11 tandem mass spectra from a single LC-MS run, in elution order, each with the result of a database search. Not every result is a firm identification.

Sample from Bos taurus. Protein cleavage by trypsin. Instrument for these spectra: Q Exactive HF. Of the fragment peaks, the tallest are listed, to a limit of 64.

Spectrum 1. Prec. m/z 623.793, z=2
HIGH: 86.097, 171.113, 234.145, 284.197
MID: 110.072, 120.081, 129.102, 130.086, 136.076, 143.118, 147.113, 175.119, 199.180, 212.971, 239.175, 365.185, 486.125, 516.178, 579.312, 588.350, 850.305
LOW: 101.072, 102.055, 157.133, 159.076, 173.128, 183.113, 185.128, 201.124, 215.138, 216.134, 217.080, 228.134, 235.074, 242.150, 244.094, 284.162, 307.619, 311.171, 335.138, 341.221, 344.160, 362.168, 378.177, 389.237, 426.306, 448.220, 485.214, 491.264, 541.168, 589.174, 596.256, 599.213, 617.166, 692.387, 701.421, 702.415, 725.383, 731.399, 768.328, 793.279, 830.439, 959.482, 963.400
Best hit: VALLGGGYC(+47.98)MSK
Match probability: 90%
PTMs: trioxidation on C9 | Calculated mass: 1245.5733 Da | Matched intensity: 61%
Labelled peaks: 86.097: immonium L/I; 129.102: y1-18; 130.086: y1-17; 136.076: immonium Y; 143.118: a2; 147.113: y1; 157.133: int. AL-28; 171.113: b2; 185.128: int. AL; 216.134: y2-18; 228.134: int. LGG; 234.145: y2; 284.197: b3; 341.221: int. LLGG; 365.185: y3; 516.178: y4; 731.399: b8; 793.279: y7; 850.305: y8; 963.400: y9

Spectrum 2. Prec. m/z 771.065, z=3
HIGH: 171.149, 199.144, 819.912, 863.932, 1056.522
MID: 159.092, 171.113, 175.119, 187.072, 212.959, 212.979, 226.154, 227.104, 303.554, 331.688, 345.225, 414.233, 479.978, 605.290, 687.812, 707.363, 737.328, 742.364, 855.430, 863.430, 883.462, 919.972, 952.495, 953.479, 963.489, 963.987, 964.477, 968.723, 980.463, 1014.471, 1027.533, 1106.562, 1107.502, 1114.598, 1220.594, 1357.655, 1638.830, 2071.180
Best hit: VVGESISPALHLQLEETTGC(+71.04)R selected as M+1
Match probability: 99%
PTMs: propionamide on C20 | Calculated mass: 2309.1685 Da | Matched intensity: 53%
Labelled peaks: 171.149: a2; 175.119: y1; 187.072: int. GE; 199.144: b2; 737.328: y6; 819.912: y14(2+); 863.430: y15(2+); 863.932: y15(2+) 13C; 919.972: y16(2+); 963.489: y17(2+); 963.987: y17(2+) 13C; 1056.522: y19(2+); 1107.502: y9; 1220.594: y10; 1357.655: y11; 1638.830: y14

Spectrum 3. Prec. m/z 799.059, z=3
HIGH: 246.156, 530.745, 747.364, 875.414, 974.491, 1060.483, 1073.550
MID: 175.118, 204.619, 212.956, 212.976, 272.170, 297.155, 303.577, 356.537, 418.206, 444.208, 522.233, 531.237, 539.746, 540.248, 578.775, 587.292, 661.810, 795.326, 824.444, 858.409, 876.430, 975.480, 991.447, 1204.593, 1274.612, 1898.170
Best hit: NGNHVAN(+0.98)SPVSIMVVQSEIGDAR
Match probability: 65%
Other candidates: N(+0.98)GNHVANSPVSIMVVQSEIGDAR, 25%; NGN(+0.98)HVANSPVSIMVVQSEIGDAR, 5%
Labelled peaks, taking the likeliest candidate: 175.118: y1; 246.156: y2; 418.206: y4; 444.208: int. VQSE; 522.233: b5; 530.745: b11-18(2+); 531.237: b11-17(2+); 539.746: b11(2+); 540.248: b11(2+) 13C; 587.292: b12-18(2+); 661.810: b13(2+); 747.364: y7; 795.326: b8; 858.409: y8-17; 875.414: y8; 974.491: y9; 991.447: b10; 1060.483: b11-18; 1073.550: y10; 1204.593: y11

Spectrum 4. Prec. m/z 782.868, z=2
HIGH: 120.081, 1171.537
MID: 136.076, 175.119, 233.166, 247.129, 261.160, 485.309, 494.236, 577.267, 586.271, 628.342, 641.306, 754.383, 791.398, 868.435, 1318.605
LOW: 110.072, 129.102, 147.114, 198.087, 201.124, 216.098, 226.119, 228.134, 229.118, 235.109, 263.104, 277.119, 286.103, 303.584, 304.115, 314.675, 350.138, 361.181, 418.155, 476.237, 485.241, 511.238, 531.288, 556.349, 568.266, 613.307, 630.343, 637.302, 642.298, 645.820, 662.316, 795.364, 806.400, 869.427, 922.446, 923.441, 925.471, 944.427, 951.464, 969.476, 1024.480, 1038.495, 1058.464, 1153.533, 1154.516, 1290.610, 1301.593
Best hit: LNEHFLNTSDFLD
Match probability: 99%
PTMs: none | Calculated mass: 1563.7205 Da | Matched intensity: 65%
Labelled peaks: 110.072: immonium H; 120.081: immonium F; 198.087: int. NT-18; 216.098: int. NT; 228.134: b2; 229.118: y2-18; 233.166: int. FL-28; 235.109: int. DF-28; 247.129: y2; 261.160: int. FL; 263.104: int. DF; 286.103: int. TSD-18; 304.115: int. TSD; 418.155: int. NTSD; 476.237: b8-18(2+); 485.241: b8(2+); 494.236: b4; 577.267: b10-18(2+); 586.271: b10(2+); 613.307: a5; 641.306: b5; 754.383: b6; 868.435: b7; 951.464: b8-18; 969.476: b8; 1038.495: b9-18; 1153.533: b10-18; 1154.516: b10-17; 1171.537: b10; 1290.610: a11; 1301.593: b11-17; 1318.605: b11

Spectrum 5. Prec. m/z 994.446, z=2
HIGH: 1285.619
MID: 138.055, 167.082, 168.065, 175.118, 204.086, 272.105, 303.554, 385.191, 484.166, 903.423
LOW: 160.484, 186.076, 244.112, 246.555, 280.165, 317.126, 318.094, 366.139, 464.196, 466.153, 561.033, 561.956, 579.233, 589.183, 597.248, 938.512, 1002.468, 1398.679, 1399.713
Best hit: DDSPC(+71.04)IPWVYYSTVDR selected as M+1
Match probability: 90%
PTMs: propionamide on C5 | Calculated mass: 1985.8829 Da | Matched intensity: 39%
Labelled peaks: 175.118: y1; 318.094: b3; 385.191: int. PC(+71.04)I; 589.183: b5; 903.423: y7; 1285.619: y10; 1398.679: y11

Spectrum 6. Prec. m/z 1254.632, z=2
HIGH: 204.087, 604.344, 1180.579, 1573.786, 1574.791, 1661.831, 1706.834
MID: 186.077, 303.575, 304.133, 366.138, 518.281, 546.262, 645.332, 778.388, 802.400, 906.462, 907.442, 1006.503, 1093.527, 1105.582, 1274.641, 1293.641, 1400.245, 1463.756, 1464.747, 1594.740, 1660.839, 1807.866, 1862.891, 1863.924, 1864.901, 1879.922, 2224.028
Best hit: LEVGM(+15.99)VGVNEGLISSVEC(+71.04)PFGGVK selected as M+1
Match probability: 90%
PTMs: oxidation on M5 and propionamide on C18 | Calculated mass: 2506.2447 Da | Matched intensity: 46%
Labelled peaks: 304.133: int. VGM(+15.99); 546.262: b5; 604.344: y6; 645.332: b6; 778.388: y7; 907.442: y8; 1006.503: y9; 1093.527: y10; 1180.579: y11; 1293.641: y12; 1463.756: y14; 1464.747: y14 13C; 1574.791: y15-18; 1706.834: y16

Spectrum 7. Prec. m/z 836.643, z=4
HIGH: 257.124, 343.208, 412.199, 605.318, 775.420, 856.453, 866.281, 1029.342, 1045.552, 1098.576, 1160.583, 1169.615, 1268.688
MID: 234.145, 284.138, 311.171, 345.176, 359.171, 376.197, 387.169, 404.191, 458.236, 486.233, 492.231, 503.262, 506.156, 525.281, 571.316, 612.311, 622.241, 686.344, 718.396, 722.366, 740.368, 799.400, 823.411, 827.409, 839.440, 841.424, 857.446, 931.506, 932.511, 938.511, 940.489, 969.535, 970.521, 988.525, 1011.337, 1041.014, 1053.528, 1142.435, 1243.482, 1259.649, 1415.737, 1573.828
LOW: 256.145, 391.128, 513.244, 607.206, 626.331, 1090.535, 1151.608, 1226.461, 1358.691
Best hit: M(+15.99)NEDTGSDYITPWQLSQVVDGGGVGIIEESK selected as M+3
Match probability: 80%
Other candidates: M(+15.99)NEDTGSDYITPWQ(+0.98)LSQVVDGGGVGIIEESK selected as M+2, 10%; M(+15.99)NEDTGSDYITPWQLSQ(+0.98)VVDGGGVGIIEESK selected as M+2, 10%
Labelled peaks, taking the likeliest candidate: 234.145: y2; 256.145: int. PW-28; 284.138: int. PW; 345.176: y3-18; 391.128: b3; 412.199: int. PWQ; 492.231: y4; 506.156: b4; 513.244: int. TPWQ; 525.281: int. PWQL; 605.318: y5; 607.206: b5; 612.311: int. PWQLS; 718.396: y6; 775.420: y7; 866.281: b8; 931.506: y9; 932.511: y9 13C; 970.521: y10-18; 988.525: y10; 1011.337: b9-18; 1029.342: b9; 1045.552: y11; 1142.435: b10; 1160.583: y12; 1226.461: b11-17; 1243.482: b11; 1259.649: y13; 1573.828: y16

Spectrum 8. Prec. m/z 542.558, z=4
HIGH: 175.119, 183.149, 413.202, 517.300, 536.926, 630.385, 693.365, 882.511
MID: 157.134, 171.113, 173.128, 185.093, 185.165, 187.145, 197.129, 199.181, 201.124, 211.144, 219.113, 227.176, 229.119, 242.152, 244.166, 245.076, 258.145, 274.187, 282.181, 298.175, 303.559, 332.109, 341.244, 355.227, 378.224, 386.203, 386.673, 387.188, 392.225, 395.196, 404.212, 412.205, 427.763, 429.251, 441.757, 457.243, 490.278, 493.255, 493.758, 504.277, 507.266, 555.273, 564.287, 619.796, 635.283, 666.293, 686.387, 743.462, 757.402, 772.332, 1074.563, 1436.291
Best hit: SPLKPYPVPISDEILIQEK selected as M+1
Match probability: 99%
PTMs: none | Calculated mass: 2165.1984 Da | Matched intensity: 39%
Labelled peaks: 185.093: b2; 258.145: y2-18; 298.175: b3; 332.109: int. SDE; 386.203: y3-18; 387.188: y3-17; 392.225: b7(2+); 404.212: y3; 413.202: int. PISD; 441.757: b8(2+); 457.243: int. PYPV; 490.278: b9(2+); 517.300: y4; 630.385: y5; 686.387: b6; 743.462: y6; 882.511: b8; 1074.563: y9

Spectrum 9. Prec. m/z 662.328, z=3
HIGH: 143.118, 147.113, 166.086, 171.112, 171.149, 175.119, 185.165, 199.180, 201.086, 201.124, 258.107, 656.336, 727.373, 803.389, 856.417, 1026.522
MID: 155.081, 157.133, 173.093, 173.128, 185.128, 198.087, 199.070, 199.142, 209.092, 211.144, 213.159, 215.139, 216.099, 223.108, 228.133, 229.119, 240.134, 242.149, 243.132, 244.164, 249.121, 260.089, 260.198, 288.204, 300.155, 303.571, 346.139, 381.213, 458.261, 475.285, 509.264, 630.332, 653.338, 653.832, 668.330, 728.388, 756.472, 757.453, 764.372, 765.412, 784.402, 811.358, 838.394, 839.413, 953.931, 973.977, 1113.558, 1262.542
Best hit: VVEWDIQ(+0.98)SGLEAFQSFK selected as M+1
Match probability: 75%
Other candidates: VVEWDIQSGLEAFQSFK selected as M+2, 10%
Labelled peaks, taking the likeliest candidate: 147.113: y1; 171.149: a2; 199.142: b2; 300.155: int. GLE; 381.213: y3; 509.264: y4; 656.336: y5; 727.373: y6; 838.394: y7-18; 856.417: y7; 1026.522: y9; 1113.558: y10

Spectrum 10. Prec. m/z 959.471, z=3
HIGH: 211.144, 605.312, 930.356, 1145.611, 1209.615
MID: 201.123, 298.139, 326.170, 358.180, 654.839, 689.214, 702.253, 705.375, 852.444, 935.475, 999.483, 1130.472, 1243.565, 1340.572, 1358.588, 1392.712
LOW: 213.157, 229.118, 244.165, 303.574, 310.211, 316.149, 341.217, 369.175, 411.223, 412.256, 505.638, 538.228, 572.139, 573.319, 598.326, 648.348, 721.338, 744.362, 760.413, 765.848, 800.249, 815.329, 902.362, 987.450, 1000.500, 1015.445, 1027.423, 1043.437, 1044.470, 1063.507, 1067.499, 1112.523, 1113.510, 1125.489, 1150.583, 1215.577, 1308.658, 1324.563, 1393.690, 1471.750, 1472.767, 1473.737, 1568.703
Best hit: DISILQC(+47.98)HGDLDPLVPLM(+15.99)FGSLTAEK
Match probability: 35%
Labelled peaks: 201.123: a2; 211.144: int. PL; 213.157: int. LV; 229.118: b2; 298.139: b3-18; 310.211: int. PLV; 316.149: b3; 326.170: int. LDP; 358.180: int. PLM(+15.99); 411.223: b4-18; 605.312: y11(2+); 648.348: y6; 654.839: y12(2+); 705.375: y7; 852.444: y8; 935.475: y9-64; 987.450: a9; 999.483: y9; 1015.445: b9; 1130.472: b10; 1145.611: y11-64; 1209.615: y11; 1215.577: y22-18(2+); 1243.565: b11; 1340.572: b12-18; 1358.588: b12; 1568.703: b14

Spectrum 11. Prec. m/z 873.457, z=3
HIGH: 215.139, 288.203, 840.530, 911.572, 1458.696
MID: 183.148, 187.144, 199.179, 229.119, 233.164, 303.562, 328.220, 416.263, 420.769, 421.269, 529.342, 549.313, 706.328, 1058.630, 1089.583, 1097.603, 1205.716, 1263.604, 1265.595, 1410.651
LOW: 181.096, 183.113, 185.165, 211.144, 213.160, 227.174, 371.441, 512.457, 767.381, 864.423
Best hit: TLLVTAHPDDEAM(+15.99)FFAPTILGLAR selected as M+3
Match probability: 90%
PTMs: oxidation on M13 | Calculated mass: 2614.3465 Da | Matched intensity: 59%
Labelled peaks: 185.165: int. LV-28; 187.144: a2; 199.179: int. LL-28; 213.160: int. LV; 215.139: b2; 227.174: int. LL; 328.220: b3; 416.263: y4; 420.769: y8(2+); 421.269: y8(2+) 13C; 529.342: y5; 840.530: y8; 911.572: y9; 1058.630: y10; 1205.716: y11; 1263.604: b12; 1410.651: b13